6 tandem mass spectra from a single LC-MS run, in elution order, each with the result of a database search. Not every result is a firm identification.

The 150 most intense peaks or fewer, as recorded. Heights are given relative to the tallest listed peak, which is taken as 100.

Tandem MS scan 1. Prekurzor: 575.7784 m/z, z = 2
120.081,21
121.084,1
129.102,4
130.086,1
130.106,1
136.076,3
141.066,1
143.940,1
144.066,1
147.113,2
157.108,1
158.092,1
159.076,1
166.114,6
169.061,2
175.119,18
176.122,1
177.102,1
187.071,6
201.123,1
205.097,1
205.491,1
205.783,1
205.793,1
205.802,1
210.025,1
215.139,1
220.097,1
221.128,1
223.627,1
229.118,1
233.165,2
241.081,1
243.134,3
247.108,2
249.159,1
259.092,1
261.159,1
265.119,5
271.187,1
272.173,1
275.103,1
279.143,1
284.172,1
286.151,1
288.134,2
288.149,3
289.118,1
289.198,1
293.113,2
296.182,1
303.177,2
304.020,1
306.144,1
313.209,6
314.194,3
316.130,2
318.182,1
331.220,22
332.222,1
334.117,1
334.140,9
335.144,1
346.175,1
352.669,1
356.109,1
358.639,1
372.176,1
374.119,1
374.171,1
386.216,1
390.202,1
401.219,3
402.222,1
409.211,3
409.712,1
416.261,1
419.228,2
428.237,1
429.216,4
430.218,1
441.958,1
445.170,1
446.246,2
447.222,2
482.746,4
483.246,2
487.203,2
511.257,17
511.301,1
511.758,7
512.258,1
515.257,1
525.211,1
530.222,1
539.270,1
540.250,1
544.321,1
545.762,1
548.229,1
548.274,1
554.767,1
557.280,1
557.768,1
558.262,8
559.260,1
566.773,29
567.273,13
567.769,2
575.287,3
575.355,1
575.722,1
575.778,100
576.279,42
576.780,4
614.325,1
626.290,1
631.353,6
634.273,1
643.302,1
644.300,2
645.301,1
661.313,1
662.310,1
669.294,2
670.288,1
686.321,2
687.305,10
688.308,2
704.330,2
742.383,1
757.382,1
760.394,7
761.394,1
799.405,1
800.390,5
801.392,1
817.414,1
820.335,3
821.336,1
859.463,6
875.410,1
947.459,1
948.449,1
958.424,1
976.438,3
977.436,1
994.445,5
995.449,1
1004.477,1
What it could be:
  EGFLEEDRR | 99%
Chemical formula: C48H75N15O18
Precursor mass error: +0.7 ppm
Cleavages seen: 8 of 8
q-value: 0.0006
Observed mass: 1149.542 Da
Peptide ends: one end was not made by the enzyme
Order not shown by the fragments: none
Explained peaks:
| m/z | ion |
|---|---|
| 120.081 | Imm-F |
| 121.084 | Imm-F iso1 |
| 157.108 | y1-18 |
| 158.092 | y1-17 |
| 159.076 | a2 |
| 169.061 | b2-18 |
| 175.119 | y1 |
| 176.122 | y1 iso1 |
| 177.102 | GF-28 internal |
| 187.071 | b2 |
| 205.097 | GF internal |
| 215.139 | LE-28 internal |
| 233.165 | FL-28 internal |
| 241.081 | EE-18 internal |
| 243.134 | LE internal |
| 259.092 | EE internal |
| 261.159 | FL internal |
| 279.143 | y4-18^2 |
| 288.149 | y4^2 |
| 306.144 | a3 |
| 313.209 | y2-18 |
| 314.194 | y2-17 |
| 316.130 | b3-18 |
| 318.182 | GFL internal |
| 331.220 | y2 |
| 332.222 | y2 iso1 |
| 334.140 | b3 |
| 335.144 | b3 iso1 |
| 352.669 | y5^2 |
| 356.109 | EED-18 internal |
| 372.176 | LEE internal |
| 374.119 | EED internal |
| 390.202 | FLE internal |
| 409.211 | y6^2 |
| 409.712 | y6^2 iso1 |
| 419.228 | a4 |
| 428.237 | y3-18 |
| 429.216 | b4-18 |
| 430.218 | b4-18 iso1 |
| 446.246 | y3 |
| 447.222 | b4 |
| 482.746 | y7^2 |
| 483.246 | y7^2 iso1 |
| 487.203 | LEED internal |
| 511.257 | y8^2 |
| 511.758 | y8^2 iso1 |
| 512.258 | y8^2 iso2 |
| 530.222 | EEDR internal |
| 557.280 | y4-18 |
| 566.773 | parent-18^2 |
| 567.273 | parent-18^2 iso1 |
| 575.778 | parent^2 |
| 576.279 | parent^2 iso1 |
| 576.780 | parent^2 iso2 |
| 686.321 | y5-18 |
| 687.305 | b6-18 |
| 688.308 | b6-18 iso1 |
| 704.330 | y5 |
| 799.405 | y6-18 |
| 800.390 | y6-17 |
| 801.392 | y6-17 iso1 |
| 817.414 | y6 |
| 820.335 | b7 |
| 821.336 | b7 iso1 |
| 947.459 | y7-17 |
| 958.424 | b8-18 |
| 976.438 | b8 |
| 977.436 | b8 iso1 |
| 1004.477 | y8-17 |

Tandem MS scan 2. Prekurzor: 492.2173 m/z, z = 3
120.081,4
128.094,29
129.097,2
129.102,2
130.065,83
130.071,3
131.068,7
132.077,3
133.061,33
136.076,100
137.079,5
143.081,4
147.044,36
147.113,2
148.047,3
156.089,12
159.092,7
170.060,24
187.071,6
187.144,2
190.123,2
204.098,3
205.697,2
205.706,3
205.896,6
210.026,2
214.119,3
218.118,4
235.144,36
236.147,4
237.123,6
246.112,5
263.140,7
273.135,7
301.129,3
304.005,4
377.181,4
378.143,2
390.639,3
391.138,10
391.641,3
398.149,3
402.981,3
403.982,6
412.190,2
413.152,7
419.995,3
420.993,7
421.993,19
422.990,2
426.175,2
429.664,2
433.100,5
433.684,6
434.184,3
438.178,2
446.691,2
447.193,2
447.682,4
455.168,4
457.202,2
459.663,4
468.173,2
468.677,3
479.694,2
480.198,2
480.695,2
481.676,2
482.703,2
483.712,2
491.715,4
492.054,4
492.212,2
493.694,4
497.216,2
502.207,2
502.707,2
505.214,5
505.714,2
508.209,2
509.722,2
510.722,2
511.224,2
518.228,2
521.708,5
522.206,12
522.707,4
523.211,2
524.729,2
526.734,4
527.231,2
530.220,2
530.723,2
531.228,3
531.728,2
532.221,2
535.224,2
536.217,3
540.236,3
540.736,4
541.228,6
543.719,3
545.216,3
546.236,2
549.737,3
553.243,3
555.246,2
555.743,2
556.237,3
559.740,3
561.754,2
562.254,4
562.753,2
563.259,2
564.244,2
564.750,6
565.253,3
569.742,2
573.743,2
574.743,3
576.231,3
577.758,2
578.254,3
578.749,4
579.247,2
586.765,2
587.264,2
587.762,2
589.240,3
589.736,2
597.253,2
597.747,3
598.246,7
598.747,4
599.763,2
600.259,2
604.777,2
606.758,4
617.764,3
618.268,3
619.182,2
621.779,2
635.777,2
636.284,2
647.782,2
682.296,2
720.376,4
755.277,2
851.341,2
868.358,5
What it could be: no confident match
Observed mass: 1473.630 Da

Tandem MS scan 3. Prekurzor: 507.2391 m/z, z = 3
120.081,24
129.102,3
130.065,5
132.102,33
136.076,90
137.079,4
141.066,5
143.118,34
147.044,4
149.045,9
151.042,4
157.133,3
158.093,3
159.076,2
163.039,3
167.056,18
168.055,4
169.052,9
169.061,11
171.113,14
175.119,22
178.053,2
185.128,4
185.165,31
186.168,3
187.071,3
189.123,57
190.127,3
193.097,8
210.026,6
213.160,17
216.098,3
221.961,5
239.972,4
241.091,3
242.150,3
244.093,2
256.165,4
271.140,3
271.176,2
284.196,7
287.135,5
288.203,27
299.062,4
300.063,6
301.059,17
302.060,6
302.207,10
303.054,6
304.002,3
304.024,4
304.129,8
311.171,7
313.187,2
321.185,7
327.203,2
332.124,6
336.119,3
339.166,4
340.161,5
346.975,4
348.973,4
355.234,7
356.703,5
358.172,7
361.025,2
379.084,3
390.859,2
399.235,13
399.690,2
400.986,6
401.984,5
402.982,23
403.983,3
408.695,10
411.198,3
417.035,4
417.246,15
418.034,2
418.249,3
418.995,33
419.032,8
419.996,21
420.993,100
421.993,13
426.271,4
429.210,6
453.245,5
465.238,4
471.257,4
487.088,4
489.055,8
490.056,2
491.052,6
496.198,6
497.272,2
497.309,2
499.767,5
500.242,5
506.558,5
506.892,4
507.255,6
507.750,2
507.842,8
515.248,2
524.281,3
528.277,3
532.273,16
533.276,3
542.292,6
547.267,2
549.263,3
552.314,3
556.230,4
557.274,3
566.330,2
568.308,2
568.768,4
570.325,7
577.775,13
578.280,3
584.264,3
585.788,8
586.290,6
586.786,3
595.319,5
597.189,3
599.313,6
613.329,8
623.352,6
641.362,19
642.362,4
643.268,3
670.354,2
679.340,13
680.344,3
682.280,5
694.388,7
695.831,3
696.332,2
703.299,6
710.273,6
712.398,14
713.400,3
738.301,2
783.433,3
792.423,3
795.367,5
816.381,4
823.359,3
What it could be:
  EGYGDALLFDELR with a sodium ion in place of a proton (+21.982 Da) (unlocalised) | 90%
Organism: Homo sapiens
Observed mass: 1518.695 Da
Explained peaks:
| m/z | ion |
|---|---|
| 120.081 | Imm-F |
| 136.076 | Imm-Y |
| 137.079 | Imm-Y iso1 |
| 158.093 | y1-17 |
| 159.076 | a2 |
| 169.061 | b2-18 |
| 175.119 | y1 |
| 187.071 | b2 |
| 271.176 | y2-17 |
| 288.203 | y2 |
| 332.124 | b3-18 |
| 399.235 | y3-18 |
| 417.246 | y3 |
| 418.249 | y3 iso1 |
| 515.248 | y4-17 |
| 532.273 | y4 |
| 533.276 | y4 iso1 |
| 585.788 | y10^2 |
| 586.290 | y10^2 iso1 |
| 597.189 | b6-18 |
| 679.340 | y5 |
| 680.344 | y5 iso1 |
| 695.831 | y12^2 |
| 696.332 | y12^2 iso1 |
| 710.273 | b7-18 |
| 792.423 | y6 |
| 823.359 | b8-18 |

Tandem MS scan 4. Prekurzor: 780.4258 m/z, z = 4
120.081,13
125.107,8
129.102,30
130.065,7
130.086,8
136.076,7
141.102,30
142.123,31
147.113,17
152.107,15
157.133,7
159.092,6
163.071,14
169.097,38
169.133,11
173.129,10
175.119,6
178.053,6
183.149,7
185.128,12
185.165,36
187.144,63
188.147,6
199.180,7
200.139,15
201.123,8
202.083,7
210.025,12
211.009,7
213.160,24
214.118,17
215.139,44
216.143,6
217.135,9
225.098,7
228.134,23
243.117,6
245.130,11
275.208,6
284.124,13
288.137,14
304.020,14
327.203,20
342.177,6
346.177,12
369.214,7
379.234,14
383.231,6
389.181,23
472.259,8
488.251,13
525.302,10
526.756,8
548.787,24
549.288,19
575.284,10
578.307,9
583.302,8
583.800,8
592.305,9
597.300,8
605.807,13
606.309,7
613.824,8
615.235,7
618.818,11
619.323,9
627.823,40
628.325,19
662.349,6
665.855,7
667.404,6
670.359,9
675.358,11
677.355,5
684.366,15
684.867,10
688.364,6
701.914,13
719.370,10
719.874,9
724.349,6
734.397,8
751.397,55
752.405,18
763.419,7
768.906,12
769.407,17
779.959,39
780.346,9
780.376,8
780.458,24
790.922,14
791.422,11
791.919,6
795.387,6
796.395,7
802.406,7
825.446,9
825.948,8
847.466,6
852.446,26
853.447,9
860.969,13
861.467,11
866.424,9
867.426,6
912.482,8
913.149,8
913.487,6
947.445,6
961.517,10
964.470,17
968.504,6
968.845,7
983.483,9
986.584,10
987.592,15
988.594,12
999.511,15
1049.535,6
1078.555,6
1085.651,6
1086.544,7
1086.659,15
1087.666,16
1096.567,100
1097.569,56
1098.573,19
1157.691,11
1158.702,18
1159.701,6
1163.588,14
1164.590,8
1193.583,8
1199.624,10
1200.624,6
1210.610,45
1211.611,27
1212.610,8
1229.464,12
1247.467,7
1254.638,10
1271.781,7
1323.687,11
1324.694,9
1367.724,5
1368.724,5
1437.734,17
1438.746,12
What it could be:
  LTPAPLKDEMTSLALVNINPFTPESYKK via the M+1 peak | 99%
Chemical formula: C142H229N33O43S
Cleavages seen: 15 of 27
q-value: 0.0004
Organism: Homo sapiens
Observed mass: 3117.674 Da (M+1 peak)
Order not shown by the fragments: L1-T2, P3-A4, P5-M10, T11-L13, N19-P20, P23-E24, S25-Y26
Explained peaks:
| m/z | ion |
|---|---|
| 120.081 | Imm-F |
| 129.102 | y1-18 |
| 130.086 | y1-17 |
| 136.076 | Imm-Y |
| 147.113 | y1 |
| 187.144 | a2 |
| 188.147 | a2 iso1 |
| 215.139 | b2 |
| 216.143 | b2 iso1 |
| 275.208 | y2 |
| 327.203 | LVN internal |
| 342.177 | NIN internal |
| 346.177 | PFT internal |
| 379.234 | PAPL internal |
| 383.231 | b4 |
| 525.302 | y4 |
| 548.787 | b10^2 |
| 549.288 | b10^2 iso1 |
| 597.300 | y10-17^2 |
| 605.807 | y10^2 |
| 606.309 | y10^2 iso1 |
| 662.349 | y11^2 |
| 719.370 | y12^2 |
| 719.874 | y12^2 iso1 |
| 751.397 | y6 |
| 752.405 | y6 iso1 |
| 768.906 | y13^2 |
| 769.407 | y13^2 iso1 |
| 825.446 | y14^2 |
| 825.948 | y14^2 iso1 |
| 852.446 | y7 |
| 853.447 | y7 iso1 |
| 860.969 | y15^2 |
| 861.467 | y15^2 iso1 |
| 912.482 | y24^3 |
| 968.504 | y26^3 |
| 968.845 | y26^3 iso1 |
| 999.511 | y8 |
| 1078.555 | b10-18 |
| 1096.567 | b10 |
| 1097.569 | b10 iso1 |
| 1098.573 | b10 iso2 |
| 1193.583 | y10-17 |
| 1210.610 | y10 |
| 1211.611 | y10 iso1 |
| 1212.610 | y10 iso2 |
| 1254.638 | y22-17^2 |
| 1323.687 | y11 |
| 1324.694 | y11 iso1 |
| 1437.734 | y12 |
| 1438.746 | y12 iso1 |

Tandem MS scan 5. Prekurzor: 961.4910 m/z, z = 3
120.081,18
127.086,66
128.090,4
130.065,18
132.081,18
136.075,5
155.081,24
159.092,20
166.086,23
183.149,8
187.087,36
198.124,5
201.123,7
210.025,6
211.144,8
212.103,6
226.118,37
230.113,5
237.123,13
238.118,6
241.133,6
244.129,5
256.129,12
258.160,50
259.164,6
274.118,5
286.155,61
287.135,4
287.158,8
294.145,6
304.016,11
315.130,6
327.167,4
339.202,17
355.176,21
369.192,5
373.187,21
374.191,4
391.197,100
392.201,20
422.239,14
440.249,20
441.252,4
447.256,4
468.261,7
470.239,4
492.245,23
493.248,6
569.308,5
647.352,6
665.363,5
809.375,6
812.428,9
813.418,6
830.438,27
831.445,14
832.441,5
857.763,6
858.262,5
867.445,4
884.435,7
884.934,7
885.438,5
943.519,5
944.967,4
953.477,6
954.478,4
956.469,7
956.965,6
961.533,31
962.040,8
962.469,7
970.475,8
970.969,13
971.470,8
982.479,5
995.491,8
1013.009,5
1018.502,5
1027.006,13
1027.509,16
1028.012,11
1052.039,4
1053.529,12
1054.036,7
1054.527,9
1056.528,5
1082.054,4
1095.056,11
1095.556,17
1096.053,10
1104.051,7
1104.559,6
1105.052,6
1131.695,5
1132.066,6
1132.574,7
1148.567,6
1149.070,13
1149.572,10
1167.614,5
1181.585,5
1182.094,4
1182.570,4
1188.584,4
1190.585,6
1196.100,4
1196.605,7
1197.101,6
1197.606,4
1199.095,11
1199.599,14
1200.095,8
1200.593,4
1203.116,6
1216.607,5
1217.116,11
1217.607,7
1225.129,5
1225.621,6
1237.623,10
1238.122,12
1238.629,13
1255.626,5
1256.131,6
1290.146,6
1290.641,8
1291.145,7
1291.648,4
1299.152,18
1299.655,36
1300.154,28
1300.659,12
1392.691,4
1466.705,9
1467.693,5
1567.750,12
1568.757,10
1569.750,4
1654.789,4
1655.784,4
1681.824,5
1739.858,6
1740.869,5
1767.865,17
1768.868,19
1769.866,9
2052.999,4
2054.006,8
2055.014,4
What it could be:
  VWSLTGQVAEDRFPESHLPIQTPGAF | 99%
Chemical formula: C132H196N34O39
Precursor mass error: +3.9 ppm
Cleavages seen: 14 of 25
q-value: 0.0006
Organism: Homo sapiens
Observed mass: 2881.451 Da
Peptide ends: one end was not made by the enzyme
Order not shown by the fragments: V1-W2, G6-A9, E10-E15, S16-H17, P19-I20
Explained peaks:
| m/z | ion |
|---|---|
| 120.081 | Imm-F |
| 127.086 | PG-28 internal |
| 128.090 | PG-28 internal iso1 |
| 155.081 | PG internal |
| 159.092 | Imm-W |
| 166.086 | y1 |
| 183.149 | LP-28 internal |
| 201.123 | SL internal |
| 211.144 | LP internal |
| 212.103 | QT-18 internal |
| 226.118 | PGA internal |
| 230.113 | QT internal |
| 237.123 | y2 |
| 238.118 | TPG-18 internal |
| 256.129 | TPG internal |
| 258.160 | a2 |
| 259.164 | a2 iso1 |
| 274.118 | WS internal |
| 286.155 | b2 |
| 287.135 | TGQ internal |
| 287.158 | b2 iso1 |
| 294.145 | y3 |
| 327.167 | QTP internal |
| 339.202 | PIQ internal |
| 355.176 | b3-18 |
| 373.187 | b3 |
| 374.191 | b3 iso1 |
| 391.197 | y4 |
| 392.201 | y4 iso1 |
| 440.249 | PIQT internal |
| 441.252 | PIQT internal iso1 |
| 468.261 | b4-18 |
| 492.245 | y5 |
| 493.248 | y5 iso1 |
| 569.308 | b5-18 |
| 812.428 | y8-18 |
| 813.418 | y8-17 |
| 830.438 | y8 |
| 831.445 | y8 iso1 |
| 832.441 | y8 iso2 |
| 943.519 | y9 |
| 970.475 | b17^2 |
| 970.969 | y17^2 |
| 971.470 | y17^2 iso1 |
| 1018.502 | b18-17^2 |
| 1027.006 | b18^2 |
| 1027.509 | b18^2 iso1 |
| 1028.012 | b18^2 iso2 |
| 1053.529 | b10-18 |
| 1054.527 | b10-18 iso1 |
| 1132.066 | b20^2 |
| 1132.574 | b20^2 iso1 |
| 1148.567 | y21^2 |
| 1149.070 | y21^2 iso1 |
| 1149.572 | y21^2 iso2 |
| 1167.614 | y11 |
| 1190.585 | y22-17^2 |
| 1196.100 | b21^2 |
| 1196.605 | b21^2 iso1 |
| 1197.101 | b21^2 iso2 |
| 1197.606 | b21^2 iso3 |
| 1199.095 | y22^2 |
| 1199.599 | y22^2 iso1 |
| 1200.095 | y22^2 iso2 |
| 1200.593 | y22^2 iso3 |
| 1237.623 | b22-18^2 |
| 1238.122 | b22-18^2 iso1 |
| 1238.629 | b22-18^2 iso2 |
| 1255.626 | y23^2 |
| 1256.131 | y23^2 iso1 |
| 1290.146 | y24-18^2 |
| 1290.641 | y24-18^2 iso1 |
| 1291.145 | y24-18^2 iso2 |
| 1291.648 | y24-18^2 iso3 |
| 1299.152 | y24^2 |
| 1299.655 | y24^2 iso1 |
| 1300.154 | y24^2 iso2 |
| 1300.659 | y24^2 iso3 |
| 2052.999 | b18 |
| 2054.006 | b18 iso1 |
| 2055.014 | b18 iso2 |

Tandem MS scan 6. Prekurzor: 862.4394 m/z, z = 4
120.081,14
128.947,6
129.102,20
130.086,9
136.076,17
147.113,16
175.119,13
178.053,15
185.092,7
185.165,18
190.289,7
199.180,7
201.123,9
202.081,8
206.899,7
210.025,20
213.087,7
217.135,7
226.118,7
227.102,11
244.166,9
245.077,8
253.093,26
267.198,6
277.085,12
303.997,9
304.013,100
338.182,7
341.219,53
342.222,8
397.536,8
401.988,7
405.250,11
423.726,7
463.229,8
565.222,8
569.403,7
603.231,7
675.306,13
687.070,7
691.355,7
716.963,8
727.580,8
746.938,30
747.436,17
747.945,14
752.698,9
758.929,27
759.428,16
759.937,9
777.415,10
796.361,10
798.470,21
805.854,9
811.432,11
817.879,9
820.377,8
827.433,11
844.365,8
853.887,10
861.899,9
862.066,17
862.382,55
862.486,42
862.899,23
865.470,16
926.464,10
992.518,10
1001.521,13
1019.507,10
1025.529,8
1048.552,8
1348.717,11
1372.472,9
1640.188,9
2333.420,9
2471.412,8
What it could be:
  HDPLPDPLKVPPPLPDPSSIC[+57.0215]M[+15.9949]VDPEMLPPK via the M+2 peak | 90%
Chemical formula: C155H246N36O46S3
Cleavages seen: 10 of 30
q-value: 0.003
Organism: Homo sapiens
Observed mass: 3445.728 Da (M+2 peak)
Order not shown by the fragments: H1-D2, P3-L4, P5-D6, P7-L14, P15-M22, P25-L28
Explained peaks:
| m/z | ion |
|---|---|
| 129.102 | y1-18 |
| 130.086 | y1-17 |
| 147.113 | y1 |
| 244.166 | y2 |
| 253.093 | b2 |
| 341.219 | y3 |
| 342.222 | y3 iso1 |
| 405.250 | PPPL internal |
| 463.229 | b4 |
| 675.306 | b6 |
| 758.929 | b14^2 |
| 759.428 | b14^2 iso1 |
| 811.432 | y7 |
| 926.464 | y8 |
| 1025.529 | y9 |
| 1048.552 | b20-17^2 |

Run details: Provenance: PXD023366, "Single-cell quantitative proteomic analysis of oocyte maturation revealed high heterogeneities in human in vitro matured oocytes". The sample analysed here came from Homo sapiens. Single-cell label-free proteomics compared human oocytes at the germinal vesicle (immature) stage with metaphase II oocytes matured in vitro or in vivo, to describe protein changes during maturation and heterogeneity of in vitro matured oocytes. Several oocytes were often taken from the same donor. Recorded for this sample: material: oocyte (single cell); time: metaphase II; treatment: in vitro maturation. Digested with trypsin. Precursors were fragmented using HCD; instrument: Q Exactive HF.